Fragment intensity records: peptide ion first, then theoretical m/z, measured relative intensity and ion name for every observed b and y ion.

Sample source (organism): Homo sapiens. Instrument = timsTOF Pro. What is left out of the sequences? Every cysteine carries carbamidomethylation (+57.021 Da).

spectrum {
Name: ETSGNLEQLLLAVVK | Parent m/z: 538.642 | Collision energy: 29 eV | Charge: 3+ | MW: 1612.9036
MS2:
> 246.181[15%] [y2]
> 345.250[51%] [y3]
> 416.287[100%] [y4]
> 489.194[17%] [b5]
> 529.371[40%] [y5]
> 602.278[34%] [b6]
> 620.387[14%] [y11 2+]
> 642.455[59%] [y6]
> 731.321[9%] [b7]
> 755.539[40%] [y7]
> 859.379[8%] [b8]
> 883.598[8%] [y8]
> 1012.640[7%] [y9]
}

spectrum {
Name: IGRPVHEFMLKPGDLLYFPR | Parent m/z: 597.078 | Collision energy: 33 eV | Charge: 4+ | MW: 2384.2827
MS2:
> 272.172[40%] [y2]
> 327.214[51%] [b3]
> 330.701[68%] [b6 2+]
> 395.222[51%] [b7 2+]
> 419.240[34%] [y3]
> 424.267[48%] [b4]
> 468.756[7%] [b8 2+]
> 523.335[41%] [b5]
> 534.276[35%] [b9 2+]
> 539.290[49%] [y9 2+]
> 582.303[100%] [y4]
> 590.818[32%] [b10 2+]
> 654.866[41%] [b11 2+]
> 660.394[8%] [b6]
> 695.388[91%] [y5]
> 703.392[40%] [b12 2+]
> 731.903[32%] [b13 2+]
> 789.417[18%] [b14 2+]
> 789.437[38%] [b7]
> 808.472[18%] [y6]
> 845.958[21%] [b15 2+]
> 863.455[25%] [y14 2+]
> 923.499[23%] [y7]
> 936.505[7%] [b8]
> 980.520[8%] [y8]
> 981.519[34%] [y16 2+]
> 1067.546[8%] [b9]
> 1077.573[38%] [y9]
> 1180.630[27%] [b10]
}

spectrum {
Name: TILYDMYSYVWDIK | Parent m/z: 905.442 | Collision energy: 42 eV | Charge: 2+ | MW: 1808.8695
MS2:
> 215.139[99%] [b2]
> 260.197[49%] [y2]
> 328.223[100%] [b3]
> 375.224[73%] [y3]
> 491.286[29%] [b4]
> 561.303[45%] [y4]
> 606.313[88%] [b5]
> 660.372[94%] [y5]
> 737.354[69%] [b6]
> 823.435[29%] [y6]
> 910.467[31%] [y7]
> 1073.530[42%] [y8]
> 1204.571[77%] [y9]
> 1249.581[12%] [b10]
> 1319.598[48%] [y10]
> 1482.661[13%] [y11]
}

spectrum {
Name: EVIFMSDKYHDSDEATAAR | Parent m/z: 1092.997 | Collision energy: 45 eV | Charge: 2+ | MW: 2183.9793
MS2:
> 342.202[84%] [b3]
> 489.271[100%] [b4]
> 489.278[39%] [y5]
> 618.321[39%] [y6]
> 820.380[73%] [y8]
> 822.370[21%] [b7]
> 935.406[89%] [y9]
> 1072.465[77%] [y10]
> 1113.529[89%] [b9]
> 1235.529[43%] [y11]
> 1363.624[41%] [y12]
> 1365.614[23%] [b11]
}

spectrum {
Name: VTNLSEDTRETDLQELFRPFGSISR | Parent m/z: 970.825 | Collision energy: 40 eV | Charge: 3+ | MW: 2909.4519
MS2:
> 519.289[80%] [y5]
> 590.335[67%] [y10 2+]
> 623.799[54%] [b11 2+]
> 654.857[13%] [y11 2+]
> 759.352[62%] [b7]
> 763.410[48%] [y7]
> 775.428[31%] [y13 2+]
> 832.941[43%] [y14 2+]
> 996.481[100%] [b17 2+]
> 1361.618[43%] [b12]
}

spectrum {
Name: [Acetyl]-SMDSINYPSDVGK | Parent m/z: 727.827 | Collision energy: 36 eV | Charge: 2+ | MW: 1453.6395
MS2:
> 204.134[23%] [y2]
> 261.090[40%] [b2]
> 303.203[20%] [y3]
> 376.117[100%] [b3]
> 418.230[11%] [y4]
> 1079.537[11%] [y10]
> 1152.451[23%] [b10]
> 1194.564[12%] [y11]
> 1308.541[16%] [b12]
> 1325.604[5%] [y12]
}

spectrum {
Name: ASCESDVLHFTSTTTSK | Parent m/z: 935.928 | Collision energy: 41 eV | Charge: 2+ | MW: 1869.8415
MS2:
> 234.145[100%] [y2]
> 335.193[29%] [y3]
> 650.209[47%] [b6]
> 725.368[15%] [y7]
> 749.277[11%] [b7]
> 872.436[11%] [y8]
> 1009.495[17%] [y9]
> 1336.674[26%] [y12]
}

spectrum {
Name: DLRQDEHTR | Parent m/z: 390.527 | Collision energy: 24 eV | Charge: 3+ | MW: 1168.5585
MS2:
> 207.116[7%] [y3 2+]
> 229.118[18%] [b2]
> 271.638[7%] [y4 2+]
> 276.167[12%] [y2]
> 379.177[12%] [b6 2+]
> 385.219[16%] [b3]
> 413.226[100%] [y3]
> 471.231[35%] [y7 2+]
> 513.278[20%] [b4]
> 527.773[10%] [y8 2+]
> 542.268[16%] [y4]
> 628.305[32%] [b5]
> 657.295[6%] [y5]
> 757.348[8%] [b6]
> 785.354[11%] [y6]
}

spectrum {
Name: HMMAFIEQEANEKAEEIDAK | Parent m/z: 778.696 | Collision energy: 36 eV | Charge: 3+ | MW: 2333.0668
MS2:
> 218.150[66%] [y2]
> 269.107[44%] [b2]
> 333.177[100%] [y3]
> 366.172[59%] [b6 2+]
> 400.147[24%] [b3]
> 430.693[43%] [b7 2+]
> 446.261[50%] [y4]
> 471.184[38%] [b4]
> 494.723[65%] [b8 2+]
> 559.244[48%] [b9 2+]
> 573.786[82%] [y10 2+]
> 575.304[27%] [y5]
> 609.304[9%] [y11 2+]
> 618.253[65%] [b5]
> 673.825[76%] [y12 2+]
> 704.346[45%] [y6]
> 731.337[56%] [b6]
> 737.855[27%] [y13 2+]
> 775.383[76%] [y7]
> 780.353[46%] [b13 2+]
> 802.376[66%] [y14 2+]
> 858.918[51%] [y15 2+]
> 860.379[71%] [b7]
> 903.478[22%] [y8]
> 932.452[70%] [y16 2+]
> 944.914[36%] [b16 2+]
> 967.971[58%] [y17 2+]
> 988.438[34%] [b8]
> 1001.456[25%] [b17 2+]
> 1032.521[9%] [y9]
> 1033.491[42%] [y18 2+]
> 1058.969[45%] [b18 2+]
> 1099.011[25%] [y19 2+]
> 1146.564[22%] [y10]
> 1188.518[9%] [b10]
> 1217.601[53%] [y11]
> 1346.643[25%] [y12]
> 1474.702[10%] [y13]
}

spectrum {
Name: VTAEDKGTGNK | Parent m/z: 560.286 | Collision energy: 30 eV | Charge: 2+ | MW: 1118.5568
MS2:
> 201.123[45%] [b2]
> 419.225[29%] [y4]
> 476.246[80%] [y5]
> 516.230[100%] [b5]
> 604.341[38%] [y6]
> 701.346[45%] [b7]
> 719.368[69%] [y7]
> 802.394[16%] [b8]
> 848.411[65%] [y8]
> 859.416[49%] [b9]
> 919.448[32%] [y9]
> 973.458[26%] [b10]
> 1020.496[100%] [y10]
}

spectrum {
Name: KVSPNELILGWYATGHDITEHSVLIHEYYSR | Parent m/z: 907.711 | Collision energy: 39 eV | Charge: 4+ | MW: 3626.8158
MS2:
> 315.203[100%] [b3]
> 384.716[78%] [b7 2+]
> 427.693[100%] [y6 2+]
> 484.235[57%] [y7 2+]
> 497.800[69%] [b9 2+]
> 526.298[91%] [b5]
> 526.311[69%] [b10 2+]
> 540.777[69%] [y8 2+]
> 588.278[32%] [y4]
> 590.311[46%] [y9 2+]
> 619.351[32%] [b11 2+]
> 633.828[37%] [y10 2+]
> 655.341[75%] [b6]
> 700.882[72%] [b12 2+]
> 702.357[46%] [y11 2+]
> 717.320[65%] [y5]
> 736.401[16%] [b13 2+]
> 766.878[69%] [y12 2+]
> 768.425[59%] [b7]
> 815.435[65%] [b15 2+]
> 817.402[60%] [y13 2+]
> 854.379[62%] [y6]
> 881.509[78%] [b8]
> 883.965[96%] [b16 2+]
> 931.458[34%] [y15 2+]
> 967.463[60%] [y7]
> 994.593[79%] [b9]
> 999.987[41%] [y16 2+]
> 1028.498[57%] [y17 2+]
> 1051.615[57%] [b10]
> 1079.022[91%] [y18 2+]
> 1080.547[15%] [y8]
> 1114.540[68%] [y19 2+]
> 1196.072[19%] [y20 2+]
> 1237.694[15%] [b11]
> 1266.648[15%] [y10]
> 1274.645[74%] [b23 2+]
> 1374.164[37%] [y23 2+]
> 1387.729[63%] [b25 2+]
}

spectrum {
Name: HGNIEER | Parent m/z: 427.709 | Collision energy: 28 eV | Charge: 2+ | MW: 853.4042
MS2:
> 304.162[56%] [y2]
> 309.131[40%] [b3]
> 422.215[29%] [b4]
> 433.204[8%] [y3]
> 546.288[31%] [y4]
> 551.257[36%] [b5]
> 660.331[100%] [y5]
> 680.300[7%] [b6]
> 717.353[89%] [y6]
}